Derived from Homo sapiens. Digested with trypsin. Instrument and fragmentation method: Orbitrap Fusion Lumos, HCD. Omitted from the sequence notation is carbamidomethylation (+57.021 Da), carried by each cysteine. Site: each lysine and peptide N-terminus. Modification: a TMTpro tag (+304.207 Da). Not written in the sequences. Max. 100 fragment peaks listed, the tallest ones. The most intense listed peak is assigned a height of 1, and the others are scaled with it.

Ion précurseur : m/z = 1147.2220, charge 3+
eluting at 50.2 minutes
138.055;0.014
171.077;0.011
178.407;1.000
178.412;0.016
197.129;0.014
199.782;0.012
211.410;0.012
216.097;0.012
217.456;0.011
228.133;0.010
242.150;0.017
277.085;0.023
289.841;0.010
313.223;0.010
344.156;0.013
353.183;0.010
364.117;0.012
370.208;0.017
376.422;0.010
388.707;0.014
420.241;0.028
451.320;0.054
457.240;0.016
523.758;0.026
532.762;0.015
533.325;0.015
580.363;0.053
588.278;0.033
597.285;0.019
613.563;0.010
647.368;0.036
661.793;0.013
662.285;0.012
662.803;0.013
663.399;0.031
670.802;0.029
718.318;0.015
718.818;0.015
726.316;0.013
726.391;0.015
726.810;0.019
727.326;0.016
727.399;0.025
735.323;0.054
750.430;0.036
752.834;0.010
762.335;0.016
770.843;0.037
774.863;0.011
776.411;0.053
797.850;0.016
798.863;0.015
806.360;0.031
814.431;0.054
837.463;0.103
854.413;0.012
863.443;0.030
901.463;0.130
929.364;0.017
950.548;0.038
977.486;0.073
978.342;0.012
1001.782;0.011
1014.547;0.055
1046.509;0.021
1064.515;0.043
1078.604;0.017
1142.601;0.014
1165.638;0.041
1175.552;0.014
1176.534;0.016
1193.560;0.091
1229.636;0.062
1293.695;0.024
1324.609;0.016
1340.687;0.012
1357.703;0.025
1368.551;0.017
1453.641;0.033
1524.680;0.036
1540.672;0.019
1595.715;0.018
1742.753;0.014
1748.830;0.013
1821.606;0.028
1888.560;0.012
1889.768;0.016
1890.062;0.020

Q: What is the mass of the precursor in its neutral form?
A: 3438.644 Da, the result of (m/z minus 1.00728) times 3.

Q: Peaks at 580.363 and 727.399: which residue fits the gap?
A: They sit 147.036 apart, and that matches methionine (M) with oxidation (residue mass 147.035).

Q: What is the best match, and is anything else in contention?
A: DLNESNSEMEAAM[Oxidation]VQLQSQISSM[Oxidation]EK (high, 90%); alternatively DLNESNSEM[Oxidation]EAAMVQLQSQISSM[Oxidation]EK (very low, 10%)

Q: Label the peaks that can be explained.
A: y1 451.320, y2 580.363, y3 727.399, y4 814.431, y5 901.463, y6 1014.547, y7 1142.601, y8 1229.636, y9 1357.703, b1 420.241, b2 533.325, b3 647.368, b4 776.411, b5 863.443, b6 977.486, b7 1064.515, b8 1193.560, b9 1324.609, b10 1453.641, b11 1524.680, b12 1595.715, b13 1742.753, y3-CH4SO 663.399, y4-CH4SO 750.430, y5-CH4SO 837.463, y6-CH4SO 950.548, y7-CH4SO 1078.604, y8-CH4SO 1165.638, y9-CH4SO 1293.695, b7-H2O 1046.509, b8-H2O 1175.552, b8-NH3 1176.534, int. QSQ 344.156, int. SM[Oxidation]E 364.117, int. QLQ 370.208, int. QLQS 457.240

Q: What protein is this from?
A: Myelin transcription factor 1 (MYT1, Q01538), residues 1013 to 1037.

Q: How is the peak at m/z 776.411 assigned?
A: The ion observed at m/z 776.411 is b4. It represents the first 4 residues (DLNE), charge 1+.

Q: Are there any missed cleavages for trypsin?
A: No missed cleavages.